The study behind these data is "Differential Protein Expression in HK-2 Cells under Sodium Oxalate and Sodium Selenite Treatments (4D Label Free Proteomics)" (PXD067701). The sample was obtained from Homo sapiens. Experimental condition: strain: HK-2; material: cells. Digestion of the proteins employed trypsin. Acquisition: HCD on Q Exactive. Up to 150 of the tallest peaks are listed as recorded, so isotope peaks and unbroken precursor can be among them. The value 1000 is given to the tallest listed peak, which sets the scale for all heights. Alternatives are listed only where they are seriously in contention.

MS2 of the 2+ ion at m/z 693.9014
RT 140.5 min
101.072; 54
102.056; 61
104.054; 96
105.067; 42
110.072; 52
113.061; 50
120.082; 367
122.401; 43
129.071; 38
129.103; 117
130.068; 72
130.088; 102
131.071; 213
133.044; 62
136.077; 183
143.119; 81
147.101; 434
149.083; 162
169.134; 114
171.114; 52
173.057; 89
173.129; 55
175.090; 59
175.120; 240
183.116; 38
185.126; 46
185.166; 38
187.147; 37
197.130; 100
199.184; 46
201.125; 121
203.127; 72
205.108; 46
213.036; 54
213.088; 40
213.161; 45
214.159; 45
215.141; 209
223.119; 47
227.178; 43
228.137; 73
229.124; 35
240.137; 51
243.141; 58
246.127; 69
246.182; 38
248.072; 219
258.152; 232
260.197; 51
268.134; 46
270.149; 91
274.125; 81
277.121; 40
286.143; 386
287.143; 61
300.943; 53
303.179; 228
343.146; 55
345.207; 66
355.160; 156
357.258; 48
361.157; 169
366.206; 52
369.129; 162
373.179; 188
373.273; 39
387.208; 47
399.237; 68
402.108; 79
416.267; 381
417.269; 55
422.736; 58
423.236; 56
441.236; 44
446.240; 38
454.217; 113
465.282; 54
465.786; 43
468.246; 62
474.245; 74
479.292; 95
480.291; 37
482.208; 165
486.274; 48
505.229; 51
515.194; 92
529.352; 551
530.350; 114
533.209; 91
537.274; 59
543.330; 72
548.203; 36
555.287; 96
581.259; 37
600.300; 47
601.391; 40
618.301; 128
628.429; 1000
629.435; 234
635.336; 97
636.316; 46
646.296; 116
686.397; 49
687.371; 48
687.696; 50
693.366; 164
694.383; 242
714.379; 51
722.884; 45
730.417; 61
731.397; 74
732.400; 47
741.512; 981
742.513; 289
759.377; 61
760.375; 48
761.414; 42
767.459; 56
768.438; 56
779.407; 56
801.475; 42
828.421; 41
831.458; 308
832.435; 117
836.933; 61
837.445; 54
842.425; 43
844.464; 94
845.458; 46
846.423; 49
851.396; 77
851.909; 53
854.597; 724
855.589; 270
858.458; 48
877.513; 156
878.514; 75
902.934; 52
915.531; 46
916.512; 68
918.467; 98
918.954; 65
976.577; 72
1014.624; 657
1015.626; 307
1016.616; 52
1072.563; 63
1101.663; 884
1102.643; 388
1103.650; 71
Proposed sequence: DGLSC[+57.0215]LIVLLQR (near certain, 99%)
Molecular formula: C60H107N17O18S
Mass error: +13.1 ppm
Intensity explained: 47%
Backbone bonds with an ion: 10 of 11
Fragment assignments:
175.120,y1 +R
303.179,y2 +Q
416.267,y3 +L
529.352,y4 +L
628.429,y5 +V
741.512,y6 +I
854.597,y7 +L
1014.624,y8 +C[+57.0215]
1101.663,y9 +S
173.057,b2 +DG
286.143,b3 +L
373.179,b4 +S
533.209,b5 +C[+57.0215]
646.296,b6 +L
759.377,b7 +I
858.458,b8 +V
399.237,y3-NH3
268.134,b3-H2O
355.160,b4-H2O
515.194,b5-H2O
258.152,a3
618.301,a6
343.146,int(LSC[+57.0215]-H2O)
361.157,int(LSC[+57.0215])
387.208,int(C[+57.0215]LI)
474.245,int(LSC[+57.0215]L)
101.072,imm Q
133.044,imm C(cam)
287.143,b3 isotope
417.269,y3 isotope
629.435,y5 isotope
742.513,y6 isotope
760.375,b7 isotope
1015.626,y8 isotope